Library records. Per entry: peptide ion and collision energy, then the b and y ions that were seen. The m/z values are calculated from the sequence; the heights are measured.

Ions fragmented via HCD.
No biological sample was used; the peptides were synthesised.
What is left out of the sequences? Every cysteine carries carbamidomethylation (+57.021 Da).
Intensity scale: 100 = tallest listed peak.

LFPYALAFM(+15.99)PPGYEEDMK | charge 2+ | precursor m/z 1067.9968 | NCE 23
(1614.718, 2) [y14]
(1543.681, 2) [y13]
(1430.597, 15) [y12]
(1359.560, 19) [y11]
(1212.491, 16) [y10]
(1070.538, 58) [b9]
(1065.456, 100) [y9]
(1011.455, 5) [y17++]
(968.403, 4) [y8]
(937.921, 93) [y16++]
(923.503, 16) [b8]
(776.434, 20) [b7]
(705.397, 13) [b6]
(651.265, 2) [y5]
(592.313, 12) [b5]
(522.223, 1) [y4]
(278.153, 4) [y2]
(261.160, 2) [b2]

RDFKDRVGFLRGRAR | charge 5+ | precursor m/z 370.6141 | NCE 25
(662.326, 6) [b5]
(564.985, 7) [y14+++]
(526.643, 4) [y13+++]
(516.315, 3) [y9++]
(477.620, 22) [y12+++]
(464.262, 4) [b11+++]
(434.922, 23) [y11+++]
(419.204, 5) [b3]
(409.717, 2) [b6++]
(396.579, 5) [y10+++]
(344.546, 8) [y9+++]
(274.153, 2) [b4++]
(272.135, 100) [b2]
(175.119, 8) [y1]

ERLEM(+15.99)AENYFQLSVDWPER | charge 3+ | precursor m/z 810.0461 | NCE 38
(1427.626, 2) [b11]
(1299.567, 6) [b10]
(1276.632, 4) [y10]
(1152.499, 17) [b9]
(1129.564, 12) [y9]
(1001.505, 25) [y8]
(989.436, 29) [b8]
(888.421, 39) [y7]
(875.393, 14) [b7]
(801.389, 11) [y6]
(746.350, 9) [b6]
(702.321, 20) [y5]
(675.313, 8) [b5]
(587.294, 100) [y4]
(576.753, 10) [b9++]
(528.278, 7) [b4]
(495.221, 3) [b8++]
(438.200, 3) [b7++]
(401.214, 29) [y3]
(304.162, 2) [y2]
(286.151, 4) [b2]
(175.119, 24) [y1]

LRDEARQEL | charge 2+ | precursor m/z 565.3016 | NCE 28
(860.411, 17) [y7]
(745.384, 9) [y6]
(741.400, 3) [b6]
(616.341, 13) [y5]
(585.299, 3) [b5]
(514.262, 12) [b4]
(508.760, 100) [y8++]
(499.754, 22) [b8++]
(435.233, 5) [b7++]
(389.203, 2) [y3]
(385.219, 7) [b3]
(371.204, 11) [b6++]
(270.192, 6) [b2]
(132.102, 2) [y1]

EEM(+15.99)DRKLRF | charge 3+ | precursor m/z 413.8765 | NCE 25
(563.366, 4) [y4]
(555.790, 32) [y8++]
(537.772, 16) [b8++]
(521.155, 1) [b4]
(491.269, 57) [y7++]
(435.271, 13) [y3]
(417.751, 39) [y6++]
(360.237, 100) [y5++]
(322.187, 4) [y2]
(282.187, 4) [y4++]
(259.092, 3) [b2]
(166.086, 2) [y1]

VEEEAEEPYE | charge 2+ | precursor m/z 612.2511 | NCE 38
(816.326, 9) [b7]
(687.283, 14) [b6]
(558.241, 22) [b5]
(487.203, 16) [b4]
(408.177, 60) [y3]
(358.161, 31) [b3]
(311.124, 81) [y2]
(229.118, 60) [b2]
(148.060, 100) [y1]

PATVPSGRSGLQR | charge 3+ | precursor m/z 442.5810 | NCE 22
(614.841, 49) [y12++]
(579.323, 100) [y11++]
(528.799, 14) [y10++]
(479.265, 65) [y9++]
(369.213, 5) [b4]
(270.145, 7) [b3]
(169.097, 18) [b2]

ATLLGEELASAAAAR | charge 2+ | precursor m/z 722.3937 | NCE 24
(1271.695, 3) [y13]
(1158.611, 20) [y12]
(1127.594, 2) [b12]
(1045.527, 100) [y11]
(988.506, 20) [y10]
(985.520, 3) [b10]
(898.488, 7) [b9]
(859.463, 33) [y9]
(827.451, 8) [b8]
(730.421, 31) [y8]
(714.367, 11) [b7]
(686.875, 2) [y14++]
(636.351, 16) [y13++]
(617.337, 50) [y7]
(585.324, 8) [b6]
(579.809, 15) [y12++]
(546.299, 40) [y6]
(459.267, 13) [y5]
(456.282, 6) [b5]
(399.260, 19) [b4]
(388.230, 13) [y4]
(317.193, 10) [y3]
(286.176, 34) [b3]
(246.156, 6) [y2]
(175.119, 3) [y1]
(173.092, 4) [b2]